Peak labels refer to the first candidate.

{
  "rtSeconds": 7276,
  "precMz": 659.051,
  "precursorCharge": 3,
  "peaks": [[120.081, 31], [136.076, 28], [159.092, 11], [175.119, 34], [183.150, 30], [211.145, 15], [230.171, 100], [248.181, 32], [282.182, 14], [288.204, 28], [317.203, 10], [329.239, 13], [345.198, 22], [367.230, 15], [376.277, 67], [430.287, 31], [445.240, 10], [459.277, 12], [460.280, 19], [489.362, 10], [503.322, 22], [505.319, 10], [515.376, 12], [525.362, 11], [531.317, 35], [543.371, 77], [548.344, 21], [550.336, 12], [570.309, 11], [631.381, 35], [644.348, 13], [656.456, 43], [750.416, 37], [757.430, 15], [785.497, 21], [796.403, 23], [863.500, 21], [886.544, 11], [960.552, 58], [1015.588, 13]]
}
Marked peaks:
136.076	imm. Y
175.119	y1
183.150	int(PL-CO)
211.145	int(PL)
230.171	intact tag
282.182	int(PLA)
288.204	y2
329.239	b1
430.287	b2
515.376	a3
525.362	b3-H2O
543.371	b3
550.336	y4
656.456	b4
750.416	y6
785.497	b5
863.500	y7
886.544	b6
960.552	y8
1015.588	b7
Putative peptide: [+229.1629]-VTLIETEPLAEYVIR - high, 99%
Chemical formula: C88[13C]4H152N19[15N]O27
Monoisotopic mass: 1974.1240 Da
Protein match: Receptor-type tyrosine-protein phosphatase T (Ptprt, Q99M80)
Residues: 1026-1040
Neutral mass: 1974.131 Da
Order taken from the database: A10-E11, Y12-V13

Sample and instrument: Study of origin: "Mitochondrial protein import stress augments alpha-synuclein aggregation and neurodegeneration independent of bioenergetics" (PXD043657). The sample was sourced from Mus musculus. Sample details: material: spinal cord, Triton X-100 insoluble fraction; extract: 0.5% Triton X-100 insoluble fraction. Peptides were generated by digestion with trypsin. The instrument used was Orbitrap Fusion Lumos.